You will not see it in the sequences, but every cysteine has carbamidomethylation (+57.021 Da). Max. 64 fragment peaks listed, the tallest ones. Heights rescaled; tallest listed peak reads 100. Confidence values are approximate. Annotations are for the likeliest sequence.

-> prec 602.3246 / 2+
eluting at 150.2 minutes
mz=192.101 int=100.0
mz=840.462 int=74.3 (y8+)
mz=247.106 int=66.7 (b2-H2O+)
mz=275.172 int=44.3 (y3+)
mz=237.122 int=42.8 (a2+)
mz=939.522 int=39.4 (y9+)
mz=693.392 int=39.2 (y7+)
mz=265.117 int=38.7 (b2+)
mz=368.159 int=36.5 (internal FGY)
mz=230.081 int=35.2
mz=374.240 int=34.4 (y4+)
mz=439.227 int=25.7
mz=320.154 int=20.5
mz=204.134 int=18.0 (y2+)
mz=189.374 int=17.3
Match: YTVFGYVVAGK
Conf.: 0.99
Competing matches: none in contention
Mods: none; Chemical formula: C59H86N12O15; Precursor mass error: +0.9 ppm; Matched intensity: 69%; Precursor neutral mass: 1202.635 Da; Order not shown by the fragments: Y1-T2, G5-V7, G10-K11

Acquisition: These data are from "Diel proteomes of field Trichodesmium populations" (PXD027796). Sample conditions: organism: Trichodesmium; material: colonies of mixed morphology; setting: open ocean surface, subtropical Atlantic; extract: SDS protein extract, tryptic digest. The proteins were cleaved with trypsin. The mass spectrometer used for acquisition was Q Exactive HF.